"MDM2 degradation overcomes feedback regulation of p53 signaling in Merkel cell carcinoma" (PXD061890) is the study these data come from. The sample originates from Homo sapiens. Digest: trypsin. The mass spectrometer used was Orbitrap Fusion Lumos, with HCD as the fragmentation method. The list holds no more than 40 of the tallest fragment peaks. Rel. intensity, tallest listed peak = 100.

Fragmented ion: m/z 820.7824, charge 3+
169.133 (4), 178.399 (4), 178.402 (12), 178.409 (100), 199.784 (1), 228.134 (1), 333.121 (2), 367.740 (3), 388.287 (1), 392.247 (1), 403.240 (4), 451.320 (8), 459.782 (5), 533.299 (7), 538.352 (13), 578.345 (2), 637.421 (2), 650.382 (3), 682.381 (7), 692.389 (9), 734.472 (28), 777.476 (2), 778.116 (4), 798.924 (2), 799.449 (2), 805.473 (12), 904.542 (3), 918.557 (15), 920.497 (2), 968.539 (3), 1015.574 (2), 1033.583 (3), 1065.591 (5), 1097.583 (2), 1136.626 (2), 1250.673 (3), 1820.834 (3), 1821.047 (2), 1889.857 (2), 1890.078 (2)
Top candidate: [TMTpro]-SSVNLLM[Oxidation]ANLESM[Oxidation]PVSK[TMTpro], very strong, 99%
Precursor error: -0.3 ppm; Protein: Calcium-dependent secretion activator 1 (CADPS, Q9ULU8); Protein positions: 345-361; Residues whose order the peaks leave open: S2-V3, S12-M13
Annotation: [(333.121, "internal-M[Oxidation]AN"), (367.740, "y4++"), (392.247, "b1"), (451.320, "y1"), (538.352, "y2"), (578.345, "b3"), (637.421, "y3"), (692.389, "b4"), (734.472, "y4"), (777.476, "a5"), (799.449, "prec-CH4SO+++"), (805.473, "b5"), (904.542, "y6-CH4SO"), (918.557, "b6"), (968.539, "y6"), (1033.583, "y7-CH4SO"), (1065.591, "b7"), (1097.583, "y7"), (1136.626, "b8"), (1250.673, "b9")]